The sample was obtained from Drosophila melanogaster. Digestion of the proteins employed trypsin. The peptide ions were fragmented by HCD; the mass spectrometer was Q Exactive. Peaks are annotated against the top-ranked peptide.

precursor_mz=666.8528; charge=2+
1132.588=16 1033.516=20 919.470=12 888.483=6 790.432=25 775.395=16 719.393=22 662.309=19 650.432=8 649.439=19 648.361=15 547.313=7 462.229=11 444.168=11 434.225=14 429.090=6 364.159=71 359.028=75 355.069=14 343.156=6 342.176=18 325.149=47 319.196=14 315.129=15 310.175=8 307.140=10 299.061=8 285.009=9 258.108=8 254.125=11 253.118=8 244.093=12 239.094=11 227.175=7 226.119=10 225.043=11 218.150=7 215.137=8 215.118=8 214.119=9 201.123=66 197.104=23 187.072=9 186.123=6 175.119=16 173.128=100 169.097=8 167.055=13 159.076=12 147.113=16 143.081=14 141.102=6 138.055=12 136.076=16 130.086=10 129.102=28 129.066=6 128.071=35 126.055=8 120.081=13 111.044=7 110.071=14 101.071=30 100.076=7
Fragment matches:
147.113 y1
218.150 y2
319.196 y3
434.225 y4
547.313 y5
648.361 y6
719.393 y7
790.432 y8
919.470 y9
1033.516 y10
1132.588 y11
201.123 b2
129.102 y1-H2O
130.086 y1-NH3
173.128 a2
315.129 int. NEA
Candidate sequences: {"TVVNEAATLDTAK": 0.99}
PTMs: none
Chemical formula: C56H97N15O22
Precursor mass error: -1.7 ppm
Share of listed intensity explained: 35%
Protein match: Tryptophan--tRNA ligase, mitochondrial (TrpRS-m, Q9VVL8)
Protein's organism: Drosophila melanogaster
Neutral mass: 1331.691 Da